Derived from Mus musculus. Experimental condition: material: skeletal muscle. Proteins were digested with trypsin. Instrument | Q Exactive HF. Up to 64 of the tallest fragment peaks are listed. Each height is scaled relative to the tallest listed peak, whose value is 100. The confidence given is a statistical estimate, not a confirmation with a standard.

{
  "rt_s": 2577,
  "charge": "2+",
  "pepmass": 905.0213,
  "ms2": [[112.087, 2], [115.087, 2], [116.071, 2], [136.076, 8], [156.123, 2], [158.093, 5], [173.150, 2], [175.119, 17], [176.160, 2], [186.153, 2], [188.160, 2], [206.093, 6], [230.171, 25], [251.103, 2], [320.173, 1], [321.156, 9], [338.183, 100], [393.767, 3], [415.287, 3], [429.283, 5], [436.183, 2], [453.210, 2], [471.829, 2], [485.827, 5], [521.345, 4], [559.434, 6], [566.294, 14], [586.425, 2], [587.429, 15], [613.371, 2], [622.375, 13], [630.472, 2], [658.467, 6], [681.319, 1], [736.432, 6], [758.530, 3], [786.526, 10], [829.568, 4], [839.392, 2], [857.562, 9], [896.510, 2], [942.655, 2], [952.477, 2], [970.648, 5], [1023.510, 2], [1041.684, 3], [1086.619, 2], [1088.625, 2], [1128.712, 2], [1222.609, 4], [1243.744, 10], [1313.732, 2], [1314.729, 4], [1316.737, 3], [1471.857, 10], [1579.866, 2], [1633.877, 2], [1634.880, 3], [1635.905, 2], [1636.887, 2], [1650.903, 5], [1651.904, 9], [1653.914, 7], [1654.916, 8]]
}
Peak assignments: 112.087 [Imm-R-NH3] | 136.076 [Imm-Y] | 158.093 [y1-NH3+] | 175.119 [y1+] | 230.171 [intact tag] | 320.173 [y2-H2O+] | 321.156 [y2-NH3+] | 338.183 [y2+] | 436.183 [y3-NH3+] | 453.210 [y3+] | 521.345 [b6++] | 559.434 [a1+] | 566.294 [y4+] | 587.429 [b1+] | 613.371 [b8-H2O++] | 622.375 [b8++] | 630.472 [a2+] | 658.467 [b2+] | 681.319 [y5+] | 736.432 [b10++] | 758.530 [a3+] | 786.526 [b3+] | 829.568 [a4+] | 839.392 [y7+] | 857.562 [b4+] | 896.510 [parent-NH3++] | 942.655 [a5+] | 952.477 [y8+] | 970.648 [b5+] | 1023.510 [y9+] | 1041.684 [b6+] | 1128.712 [b7+] | 1222.609 [y11+] | 1243.744 [b8+] | 1471.857 [b10+]
Peptide call: (tmt)-K(tmt)AQALASDLDYR
Match confidence: almost certain
Competing matches: none
Monoisotopic mass: 1808.0198 Da; Error: +4.6 ppm; Explained intensity: 77%; Bond coverage: 11 of 11; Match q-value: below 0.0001; Protein match: Nebulin-related-anchoring protein (Nrap, Q80XB4); Species: Mus musculus; Stretches of unproven order: none